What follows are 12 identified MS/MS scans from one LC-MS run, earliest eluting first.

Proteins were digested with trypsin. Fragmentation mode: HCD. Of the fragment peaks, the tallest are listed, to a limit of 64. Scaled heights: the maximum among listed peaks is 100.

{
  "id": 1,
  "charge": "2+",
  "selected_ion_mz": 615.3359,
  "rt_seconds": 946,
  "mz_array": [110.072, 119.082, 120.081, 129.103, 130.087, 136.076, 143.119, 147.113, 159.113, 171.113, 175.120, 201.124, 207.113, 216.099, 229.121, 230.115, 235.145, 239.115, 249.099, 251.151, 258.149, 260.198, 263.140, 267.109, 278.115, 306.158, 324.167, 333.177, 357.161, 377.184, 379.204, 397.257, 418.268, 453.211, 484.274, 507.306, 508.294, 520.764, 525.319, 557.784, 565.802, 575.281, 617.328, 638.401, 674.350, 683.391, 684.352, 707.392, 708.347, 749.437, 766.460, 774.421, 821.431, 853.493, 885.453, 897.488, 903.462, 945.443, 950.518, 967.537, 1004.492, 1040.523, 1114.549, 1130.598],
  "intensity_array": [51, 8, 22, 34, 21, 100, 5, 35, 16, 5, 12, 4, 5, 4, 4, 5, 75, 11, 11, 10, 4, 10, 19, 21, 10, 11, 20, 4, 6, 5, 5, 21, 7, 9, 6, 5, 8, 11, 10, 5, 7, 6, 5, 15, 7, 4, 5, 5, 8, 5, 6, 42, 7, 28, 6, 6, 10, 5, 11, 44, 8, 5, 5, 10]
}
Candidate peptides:
1. VYNSQLQHLK [near certain]
Ion assignments:
110.072 H immonium
129.103 y1-H2O+
130.087 y1-NH3+
136.076 Y immonium
147.113 y1+
216.099 int(SQ)
235.145 a2+
251.151 int(HL)
260.198 y2+
263.140 b2+
278.115 int(YN)
377.184 b3+
397.257 y3+
484.274 y8++
507.306 y4-H2O+
508.294 y4-NH3+
525.319 y4+
565.802 y9++
638.401 y5+
749.437 y6-NH3+
766.460 y6+
853.493 y7+
950.518 y8-NH3+
967.537 y8+
1130.598 y9+
Likely interfering peptide: SVHEPMQTGLK (2+), giving b3+ 324.167, y4+ 418.268, b4+ 453.211, y7+ 774.421, y8+ 903.462, y9+ 1040.523

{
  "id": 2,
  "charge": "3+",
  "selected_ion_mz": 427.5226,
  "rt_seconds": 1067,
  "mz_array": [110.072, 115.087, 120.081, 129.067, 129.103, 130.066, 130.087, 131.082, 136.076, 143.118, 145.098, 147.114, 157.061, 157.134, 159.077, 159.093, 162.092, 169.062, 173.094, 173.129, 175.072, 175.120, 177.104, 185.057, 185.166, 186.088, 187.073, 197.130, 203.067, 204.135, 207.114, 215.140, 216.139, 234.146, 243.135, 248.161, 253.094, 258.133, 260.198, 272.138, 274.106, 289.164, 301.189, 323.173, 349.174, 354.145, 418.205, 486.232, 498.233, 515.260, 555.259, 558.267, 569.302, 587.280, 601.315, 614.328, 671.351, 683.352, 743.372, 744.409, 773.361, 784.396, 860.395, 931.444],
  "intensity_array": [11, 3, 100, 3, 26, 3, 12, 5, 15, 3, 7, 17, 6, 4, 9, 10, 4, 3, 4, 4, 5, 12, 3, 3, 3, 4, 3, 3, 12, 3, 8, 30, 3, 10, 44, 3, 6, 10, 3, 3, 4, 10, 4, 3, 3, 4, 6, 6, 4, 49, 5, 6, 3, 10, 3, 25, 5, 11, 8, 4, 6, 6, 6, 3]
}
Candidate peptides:
1. FSDASWTHDSK [near certain]
Ion assignments:
110.072 H immonium
120.081 F immonium
129.103 y1-H2O+
130.087 y1-NH3+
147.114 y1+
159.093 W immonium
207.114 a2+
234.146 y2+
274.106 int(SDA)
349.174 y3+
354.145 int(THD)
486.232 y4+
587.280 y5+
773.361 y6+
860.395 y7+

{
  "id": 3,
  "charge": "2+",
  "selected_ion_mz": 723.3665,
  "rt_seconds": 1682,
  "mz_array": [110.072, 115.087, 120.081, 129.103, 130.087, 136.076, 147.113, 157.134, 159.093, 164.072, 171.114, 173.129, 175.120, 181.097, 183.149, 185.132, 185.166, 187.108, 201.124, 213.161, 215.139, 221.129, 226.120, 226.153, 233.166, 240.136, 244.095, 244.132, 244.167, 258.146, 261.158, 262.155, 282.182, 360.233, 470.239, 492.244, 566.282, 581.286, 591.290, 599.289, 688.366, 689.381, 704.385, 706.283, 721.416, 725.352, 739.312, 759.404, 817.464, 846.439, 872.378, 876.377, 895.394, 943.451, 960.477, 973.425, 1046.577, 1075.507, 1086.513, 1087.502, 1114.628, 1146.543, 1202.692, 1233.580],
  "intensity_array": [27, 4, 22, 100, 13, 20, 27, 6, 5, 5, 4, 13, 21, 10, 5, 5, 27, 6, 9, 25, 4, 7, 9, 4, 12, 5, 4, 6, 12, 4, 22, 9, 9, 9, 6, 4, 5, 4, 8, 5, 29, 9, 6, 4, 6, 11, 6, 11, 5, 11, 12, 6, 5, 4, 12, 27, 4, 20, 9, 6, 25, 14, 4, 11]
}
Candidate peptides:
1. VIFITGTDEHGEK [near certain]
Ion assignments:
110.072 H immonium
120.081 F immonium
129.103 y1-H2O+
130.087 y1-NH3+
147.113 y1+
185.166 a2+
213.161 b2+
258.146 y2-H2O+
360.233 b3+
470.239 y4+
599.289 y5+
872.378 y8+
973.425 y9+
1086.513 y10+
1233.580 y11+

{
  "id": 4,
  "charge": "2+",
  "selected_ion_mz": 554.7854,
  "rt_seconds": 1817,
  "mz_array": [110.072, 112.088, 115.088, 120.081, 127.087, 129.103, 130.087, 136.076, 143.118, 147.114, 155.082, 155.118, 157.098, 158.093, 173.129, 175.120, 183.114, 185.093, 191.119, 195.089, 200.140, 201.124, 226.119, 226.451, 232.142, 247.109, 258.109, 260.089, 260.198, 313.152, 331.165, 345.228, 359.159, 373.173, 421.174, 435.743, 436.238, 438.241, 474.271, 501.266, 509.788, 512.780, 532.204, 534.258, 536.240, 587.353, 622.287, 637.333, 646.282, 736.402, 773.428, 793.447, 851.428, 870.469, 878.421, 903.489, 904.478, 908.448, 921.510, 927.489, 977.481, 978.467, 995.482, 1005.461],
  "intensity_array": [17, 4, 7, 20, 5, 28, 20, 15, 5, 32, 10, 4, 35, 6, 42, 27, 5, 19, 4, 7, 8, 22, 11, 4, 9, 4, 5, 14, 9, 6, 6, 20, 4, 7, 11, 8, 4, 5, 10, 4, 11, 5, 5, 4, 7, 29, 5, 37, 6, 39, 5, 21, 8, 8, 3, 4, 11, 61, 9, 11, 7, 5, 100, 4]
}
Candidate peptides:
1. ISGDVYEGIR [near certain]
Ion assignments:
112.088 R-NH3 immonium
136.076 Y immonium
158.093 y1-NH3+
173.129 a2+
175.120 y1+
183.114 b2-H2O+
201.124 b2+
260.089 int(SGD)
345.228 y3+
359.159 int(SGDV)
373.173 b4+
474.271 y4+
637.333 y5+
736.402 y6+
851.428 y7+
908.448 y8+
977.481 y9-H2O+
995.482 y9+

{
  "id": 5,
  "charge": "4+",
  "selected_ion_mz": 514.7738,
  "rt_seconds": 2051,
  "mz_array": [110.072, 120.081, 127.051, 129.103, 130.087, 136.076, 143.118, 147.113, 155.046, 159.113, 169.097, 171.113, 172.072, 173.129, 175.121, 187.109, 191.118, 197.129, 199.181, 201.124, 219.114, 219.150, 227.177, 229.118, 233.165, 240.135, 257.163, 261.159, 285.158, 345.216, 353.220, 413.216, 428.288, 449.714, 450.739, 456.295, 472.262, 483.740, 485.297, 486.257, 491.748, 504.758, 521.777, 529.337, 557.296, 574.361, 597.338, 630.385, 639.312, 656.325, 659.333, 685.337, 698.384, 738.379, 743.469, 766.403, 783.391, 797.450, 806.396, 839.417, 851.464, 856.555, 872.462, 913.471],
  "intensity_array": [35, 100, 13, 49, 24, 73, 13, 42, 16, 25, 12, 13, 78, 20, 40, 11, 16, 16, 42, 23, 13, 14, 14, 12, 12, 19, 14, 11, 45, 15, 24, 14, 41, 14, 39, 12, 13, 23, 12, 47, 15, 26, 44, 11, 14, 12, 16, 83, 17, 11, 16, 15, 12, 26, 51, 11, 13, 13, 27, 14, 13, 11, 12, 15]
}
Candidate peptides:
1. HLEHVGGLGAAAAGAFALHEK [very likely]
Ion assignments:
110.072 H immonium
120.081 F immonium
129.103 y1-H2O+
130.087 y1-NH3+
147.113 y1+
285.158 int(GGLG)
413.216 y3+
450.739 b9++
486.257 b10++
521.777 b11++
557.296 b12++
597.338 y5+
872.462 y8+

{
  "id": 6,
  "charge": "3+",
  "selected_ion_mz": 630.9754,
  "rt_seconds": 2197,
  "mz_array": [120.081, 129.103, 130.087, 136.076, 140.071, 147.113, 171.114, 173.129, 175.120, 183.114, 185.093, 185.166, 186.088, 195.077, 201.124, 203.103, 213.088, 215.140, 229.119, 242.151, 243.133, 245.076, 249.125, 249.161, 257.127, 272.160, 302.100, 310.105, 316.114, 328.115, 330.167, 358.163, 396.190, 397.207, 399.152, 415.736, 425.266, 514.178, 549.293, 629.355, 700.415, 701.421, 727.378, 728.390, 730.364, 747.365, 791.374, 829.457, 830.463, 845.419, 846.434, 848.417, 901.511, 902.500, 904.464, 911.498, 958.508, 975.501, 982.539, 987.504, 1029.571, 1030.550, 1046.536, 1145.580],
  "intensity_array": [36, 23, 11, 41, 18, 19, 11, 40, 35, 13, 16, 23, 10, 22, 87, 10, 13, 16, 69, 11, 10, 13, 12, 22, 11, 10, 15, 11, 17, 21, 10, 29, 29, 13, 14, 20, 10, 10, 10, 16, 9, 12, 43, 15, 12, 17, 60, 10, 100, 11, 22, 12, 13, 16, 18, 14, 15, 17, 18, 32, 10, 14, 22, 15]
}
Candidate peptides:
1. ETDADITVAALPM(+15.99)DEKR [very likely]
Ion assignments:
175.120 y1+
203.103 a2+
213.088 b2-H2O+
328.115 b3-H2O+
396.190 y6++
399.152 b4-H2O+
514.178 b5-H2O+
727.378 y6-CH4SO+
791.374 y6+
904.464 y7+
911.498 y8-CH4SO+
975.501 y8+
982.539 y9-CH4SO+
1046.536 y9+
1145.580 y10+

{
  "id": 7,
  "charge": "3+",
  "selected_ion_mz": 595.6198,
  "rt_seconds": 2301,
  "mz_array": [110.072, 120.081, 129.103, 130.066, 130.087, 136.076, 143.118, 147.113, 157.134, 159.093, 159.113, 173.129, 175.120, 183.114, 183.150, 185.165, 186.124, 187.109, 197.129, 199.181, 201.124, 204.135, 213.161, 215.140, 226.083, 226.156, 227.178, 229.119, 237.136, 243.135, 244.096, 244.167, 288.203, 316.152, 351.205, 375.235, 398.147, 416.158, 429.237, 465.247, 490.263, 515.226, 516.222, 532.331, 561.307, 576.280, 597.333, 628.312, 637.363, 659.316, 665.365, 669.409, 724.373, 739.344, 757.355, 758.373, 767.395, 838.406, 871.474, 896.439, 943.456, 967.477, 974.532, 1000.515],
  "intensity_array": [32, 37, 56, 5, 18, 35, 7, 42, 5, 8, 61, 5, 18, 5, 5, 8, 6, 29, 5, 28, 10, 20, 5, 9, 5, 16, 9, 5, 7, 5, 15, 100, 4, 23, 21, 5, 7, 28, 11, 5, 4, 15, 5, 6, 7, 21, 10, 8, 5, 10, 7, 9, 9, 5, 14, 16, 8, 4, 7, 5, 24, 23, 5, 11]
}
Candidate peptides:
1. STKDEWVTNYADLSR [very likely]
Ion assignments:
136.076 Y immonium
159.093 b3++
175.120 y1+
375.235 y3+
490.263 y4+
561.307 y5+
724.373 y6+
838.406 y7+

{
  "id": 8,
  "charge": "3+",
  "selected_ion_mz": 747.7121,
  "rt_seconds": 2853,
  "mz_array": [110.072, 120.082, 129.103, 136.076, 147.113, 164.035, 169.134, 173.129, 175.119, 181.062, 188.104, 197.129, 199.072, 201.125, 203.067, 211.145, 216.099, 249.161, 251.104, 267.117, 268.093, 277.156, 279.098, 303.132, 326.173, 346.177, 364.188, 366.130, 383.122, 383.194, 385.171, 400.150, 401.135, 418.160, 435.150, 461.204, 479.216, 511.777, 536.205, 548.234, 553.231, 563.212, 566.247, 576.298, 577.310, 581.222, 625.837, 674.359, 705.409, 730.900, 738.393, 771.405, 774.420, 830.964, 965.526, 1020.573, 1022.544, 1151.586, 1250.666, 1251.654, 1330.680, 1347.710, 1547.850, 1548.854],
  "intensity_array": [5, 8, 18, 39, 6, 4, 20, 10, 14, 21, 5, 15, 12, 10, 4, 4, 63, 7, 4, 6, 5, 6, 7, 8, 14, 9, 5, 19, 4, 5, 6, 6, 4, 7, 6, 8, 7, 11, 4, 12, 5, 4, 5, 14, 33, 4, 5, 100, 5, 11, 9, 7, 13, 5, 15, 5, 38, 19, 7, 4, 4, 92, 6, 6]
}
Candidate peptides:
1. SQSDYISIPVEGPYKPAAYR [near certain]
Ion assignments:
136.076 Y immonium
169.134 int(PV-CO)
173.129 int(IS-CO)
175.119 y1+
188.104 a2+
197.129 int(PV)
199.072 b2-NH3+
201.125 int(IS)
203.067 int(SD)
211.145 int(IP)
216.099 b2+
249.161 int(YI-CO)
251.104 int(DY-CO)
277.156 int(YI)
279.098 int(DY)
303.132 b3+
326.173 int(PVE)
346.177 int(YIS-H2O)
364.188 int(YIS)
366.130 int(SDY)
383.194 int(PVEG)
400.150 b4-H2O+
401.135 b4-NH3+
418.160 b4+
479.216 int(SDYI)
511.777 y9++
553.231 a5+
563.212 b5-H2O+
576.298 y10++
577.310 y5+
581.222 b5+
625.837 y11++
674.359 y12++
705.409 y6+
730.900 y13++
774.420 y14++
830.964 y15++
965.526 y8+
1022.544 y9+
1151.586 y10+
1250.666 y11+
1330.680 y12-NH3+
1347.710 y12+
1547.850 y14+
1548.854 y14+ isotope

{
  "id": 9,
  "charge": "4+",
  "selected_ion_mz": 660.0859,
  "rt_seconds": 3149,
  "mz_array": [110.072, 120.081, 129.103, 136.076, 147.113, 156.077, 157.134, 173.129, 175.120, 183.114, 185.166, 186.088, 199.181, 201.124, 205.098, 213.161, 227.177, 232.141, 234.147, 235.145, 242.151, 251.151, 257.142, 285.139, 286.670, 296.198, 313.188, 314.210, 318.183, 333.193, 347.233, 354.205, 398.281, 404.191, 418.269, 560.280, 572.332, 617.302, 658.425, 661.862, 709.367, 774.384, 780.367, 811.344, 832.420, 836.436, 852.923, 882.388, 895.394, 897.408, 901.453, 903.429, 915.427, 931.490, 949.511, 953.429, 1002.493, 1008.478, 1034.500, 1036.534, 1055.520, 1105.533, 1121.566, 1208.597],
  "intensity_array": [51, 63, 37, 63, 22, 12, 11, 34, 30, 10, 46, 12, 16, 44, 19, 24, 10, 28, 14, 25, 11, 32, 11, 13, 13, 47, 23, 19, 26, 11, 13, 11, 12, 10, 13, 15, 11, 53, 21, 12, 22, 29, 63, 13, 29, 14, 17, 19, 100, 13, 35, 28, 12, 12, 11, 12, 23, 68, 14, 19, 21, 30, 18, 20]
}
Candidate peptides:
1. HILHAYTPGTEPFEIWEGLDRR [very likely]
Ion assignments:
110.072 H immonium
120.081 F immonium
136.076 Y immonium
175.120 y1+
251.151 b2+
286.670 b5++
572.332 b5+
709.367 y11++
852.923 y14++
901.453 y15++
1002.493 b17-H2O++

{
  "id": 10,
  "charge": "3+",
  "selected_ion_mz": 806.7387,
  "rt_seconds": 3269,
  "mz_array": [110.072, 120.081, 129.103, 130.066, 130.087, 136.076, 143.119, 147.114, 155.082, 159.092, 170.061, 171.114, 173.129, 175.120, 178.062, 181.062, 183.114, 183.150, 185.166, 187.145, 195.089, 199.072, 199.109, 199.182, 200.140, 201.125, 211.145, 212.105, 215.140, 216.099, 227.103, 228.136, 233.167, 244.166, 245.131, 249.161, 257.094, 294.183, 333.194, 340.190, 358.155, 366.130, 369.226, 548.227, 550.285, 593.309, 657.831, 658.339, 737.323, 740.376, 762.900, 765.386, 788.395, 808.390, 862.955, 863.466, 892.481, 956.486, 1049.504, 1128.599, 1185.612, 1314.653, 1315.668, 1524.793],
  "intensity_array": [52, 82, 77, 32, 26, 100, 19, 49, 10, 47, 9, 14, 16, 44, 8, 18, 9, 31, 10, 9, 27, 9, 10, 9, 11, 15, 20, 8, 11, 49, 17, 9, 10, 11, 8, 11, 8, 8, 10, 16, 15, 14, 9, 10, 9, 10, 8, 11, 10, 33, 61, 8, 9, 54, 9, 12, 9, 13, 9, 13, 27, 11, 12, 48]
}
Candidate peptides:
1. SQSDYISIPIEGPYKPAAYRY [very likely]
Ion assignments:
136.076 Y immonium
199.072 b2-NH3+
216.099 b2+
340.190 int(PIE)
366.130 int(SDY)
593.309 y10++
657.831 y11++
740.376 y6+
762.900 y13++
862.955 y15++
1128.599 y9+
1185.612 y10+
1314.653 y11+
1524.793 y13+

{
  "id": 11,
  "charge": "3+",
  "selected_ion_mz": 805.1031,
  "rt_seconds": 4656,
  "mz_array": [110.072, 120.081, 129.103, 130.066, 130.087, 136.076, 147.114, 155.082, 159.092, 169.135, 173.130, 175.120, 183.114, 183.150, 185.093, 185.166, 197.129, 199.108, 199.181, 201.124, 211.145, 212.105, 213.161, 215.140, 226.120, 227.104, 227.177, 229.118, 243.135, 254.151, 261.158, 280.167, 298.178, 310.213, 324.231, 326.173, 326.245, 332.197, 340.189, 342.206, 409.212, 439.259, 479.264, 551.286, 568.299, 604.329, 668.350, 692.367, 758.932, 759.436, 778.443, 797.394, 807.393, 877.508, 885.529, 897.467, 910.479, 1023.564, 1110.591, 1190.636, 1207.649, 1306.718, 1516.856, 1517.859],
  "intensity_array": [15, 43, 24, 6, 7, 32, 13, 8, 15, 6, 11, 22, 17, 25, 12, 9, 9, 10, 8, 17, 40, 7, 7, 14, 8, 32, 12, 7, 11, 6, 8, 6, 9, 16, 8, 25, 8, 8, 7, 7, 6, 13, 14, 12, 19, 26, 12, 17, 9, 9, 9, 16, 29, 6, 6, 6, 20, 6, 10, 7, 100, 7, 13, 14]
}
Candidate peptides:
1. LSEPEVLEPLVPSILENLEHR [near certain]
Ion assignments:
110.072 H immonium
173.130 a2+
175.120 y1+
183.114 b2-H2O+
201.124 b2+
280.167 int(PSI-H2O)
298.178 int(PSI)
310.213 int(PLV)
326.173 int(PEV)
340.189 int(LEP)
342.206 int(EVL)
409.212 b4-H2O+
439.259 int(PEVL)
568.299 int(PEVLE)
604.329 y10++
668.350 y5+
758.932 y13++
759.436 y13++ isotope
797.394 y6+
897.467 b8+
910.479 y7+
1023.564 y8+
1110.591 y9+
1207.649 y10+
1306.718 y11+
1516.856 y13+
1517.859 y13+ isotope

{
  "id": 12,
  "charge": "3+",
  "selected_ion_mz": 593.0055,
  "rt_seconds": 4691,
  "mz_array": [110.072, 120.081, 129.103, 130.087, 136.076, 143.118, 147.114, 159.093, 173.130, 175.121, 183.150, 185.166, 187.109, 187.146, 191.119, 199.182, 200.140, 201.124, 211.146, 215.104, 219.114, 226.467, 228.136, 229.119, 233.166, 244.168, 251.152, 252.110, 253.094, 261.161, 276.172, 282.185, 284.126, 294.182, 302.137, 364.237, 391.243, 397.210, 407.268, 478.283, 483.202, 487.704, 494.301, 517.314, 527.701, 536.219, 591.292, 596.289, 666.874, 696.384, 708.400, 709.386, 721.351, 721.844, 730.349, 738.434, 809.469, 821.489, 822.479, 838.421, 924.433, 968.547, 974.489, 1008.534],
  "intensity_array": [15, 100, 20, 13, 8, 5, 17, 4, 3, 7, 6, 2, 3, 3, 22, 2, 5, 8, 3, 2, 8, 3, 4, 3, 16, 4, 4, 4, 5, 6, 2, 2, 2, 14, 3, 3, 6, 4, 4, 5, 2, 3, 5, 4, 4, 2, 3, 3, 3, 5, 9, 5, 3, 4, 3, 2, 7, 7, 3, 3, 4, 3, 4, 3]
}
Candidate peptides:
1. AFLLHNLFLDVSIFK [near certain]
Ion assignments:
110.072 H immonium
120.081 F immonium
129.103 y1-H2O+
130.087 y1-NH3+
147.114 y1+
173.130 int(SI-CO)
187.109 int(VS)
191.119 a2+
200.140 int(NL-CO)
201.124 int(SI)
215.104 int(DV)
219.114 b2+
228.136 int(NL)
229.119 int(LD)
233.166 int(FL-CO)
251.152 int(LH)
252.110 int(HN)
261.161 int(FL)
276.172 y2-H2O+
284.126 int(DVS-H2O)
294.182 y2+
302.137 int(DVS)
364.237 int(LLH)
407.268 y3+
478.283 int(LLHN)
494.301 y4+
666.874 y11++
696.384 b6+
708.400 y6+
809.469 b7+
821.489 y7+
968.547 y8+